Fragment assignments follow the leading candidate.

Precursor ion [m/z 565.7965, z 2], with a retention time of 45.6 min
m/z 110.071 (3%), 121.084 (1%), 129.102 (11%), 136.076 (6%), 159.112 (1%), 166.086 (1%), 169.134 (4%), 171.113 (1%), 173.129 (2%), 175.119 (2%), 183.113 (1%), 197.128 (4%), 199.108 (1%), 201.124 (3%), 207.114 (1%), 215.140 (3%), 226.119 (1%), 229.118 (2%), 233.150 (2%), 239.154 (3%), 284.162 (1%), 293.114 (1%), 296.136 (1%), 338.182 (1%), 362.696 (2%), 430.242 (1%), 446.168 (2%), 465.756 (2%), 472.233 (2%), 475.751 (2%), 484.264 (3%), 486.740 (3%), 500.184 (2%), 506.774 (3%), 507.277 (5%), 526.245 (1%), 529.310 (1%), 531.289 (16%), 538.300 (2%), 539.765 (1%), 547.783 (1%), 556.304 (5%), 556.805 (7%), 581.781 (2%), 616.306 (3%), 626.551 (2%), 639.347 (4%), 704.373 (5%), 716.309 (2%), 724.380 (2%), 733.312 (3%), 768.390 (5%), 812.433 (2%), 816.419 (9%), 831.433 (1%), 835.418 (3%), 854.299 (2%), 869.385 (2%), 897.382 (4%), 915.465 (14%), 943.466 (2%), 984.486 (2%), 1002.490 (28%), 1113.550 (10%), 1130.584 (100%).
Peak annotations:
  338.182 y(2) +RY
  538.300 y(4) +TV
  639.347 y(5) +T
  768.390 y(6) +E
  915.465 y(7) +F
  1002.490 y(8) +S
  984.486 y(8)-H2O
  199.108 b(2)-NH3
  1130.584 p
  136.076 Imm-Y
Best match: KSFETTVRY (confidence 0.99)
Mods: none
Error: +1.5 ppm
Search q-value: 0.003
Observed mass: 1129.578 Da

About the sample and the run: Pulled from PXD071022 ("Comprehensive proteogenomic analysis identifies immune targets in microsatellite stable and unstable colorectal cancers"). Origin (species): Homo sapiens. Sample preparation did not include digestion with a protease. Acquisition instrument: Orbitrap Ascend.